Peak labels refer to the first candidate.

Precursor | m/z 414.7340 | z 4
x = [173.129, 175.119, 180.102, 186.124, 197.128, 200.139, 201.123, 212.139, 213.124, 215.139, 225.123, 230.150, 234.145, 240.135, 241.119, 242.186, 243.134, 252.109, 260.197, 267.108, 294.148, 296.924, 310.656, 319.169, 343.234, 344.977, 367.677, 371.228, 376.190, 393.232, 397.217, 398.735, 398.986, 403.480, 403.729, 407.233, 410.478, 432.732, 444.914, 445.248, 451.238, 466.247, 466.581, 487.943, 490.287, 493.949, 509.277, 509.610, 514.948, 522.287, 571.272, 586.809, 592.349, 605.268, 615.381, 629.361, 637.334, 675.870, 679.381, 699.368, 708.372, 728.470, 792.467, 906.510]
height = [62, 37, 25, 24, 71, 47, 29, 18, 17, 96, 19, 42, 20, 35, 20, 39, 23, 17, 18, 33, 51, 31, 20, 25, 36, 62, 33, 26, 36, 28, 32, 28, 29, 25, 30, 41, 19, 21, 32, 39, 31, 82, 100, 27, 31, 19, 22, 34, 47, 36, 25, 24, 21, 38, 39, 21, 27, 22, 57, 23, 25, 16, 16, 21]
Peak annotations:
| m/z | ion |
|---|---|
| 294.148 | y2 +M[Oxidation]K |
| 407.233 | y3 +I |
| 592.349 | y4 +K[Carbamidomethyl] |
| 679.381 | y5 +S |
| 792.467 | y6 +L |
| 906.510 | y7 +N |
| 522.287 | y8++ +H |
| 586.809 | y9++ +E |
| 514.948 | y12+++ +KEI |
| 242.186 | b2 +LK |
| 371.228 | b3 +E |
| 432.732 | b7++ |
| 230.150 | y2-CH4SO |
| 615.381 | y5-CH4SO |
| 728.470 | y6-CH4SO |
| 445.248 | y7-NH3++ |
| 490.287 | y8-CH4SO++ |
| 234.145 | b4-NH3++ |
| 343.234 | a3 |
| 398.735 | parent-CH4SO++++ |
| 410.478 | parent-NH3++++ |
| 398.986 | parent-CH4SO++++ iso1 |
Possible sequences:
1) LKEIEHNLSK[Carbamidomethyl]IM[Oxidation]K [90%]
Modified residues: carbamidomethylation on K10 and oxidation on M12; Calculated mass: 1654.9076 Da; Error: -0.4 ppm; Bond coverage: 11 of 12; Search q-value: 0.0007; From protein: DNA repair protein RAD50 (RAD50, Q92878); Organism: Homo sapiens; Measured neutral mass: 1654.907 Da; Stretches of unproven order: M12-K13

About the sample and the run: Organism(s): Homo sapiens. Experimental condition: material: purified recombinant MRN complex with ATM and DNA; strain: Expi293F (expression host); treatment: BS3 crosslinking with 80 bp dsDNA, ATP and ATM; extract: in-gel trypsin digest. The digest was prepared with trypsin. Source instrument: Orbitrap Exploris 480. Processing: isotope clusters collapsed and converted to charge 1; other peaks left as measured.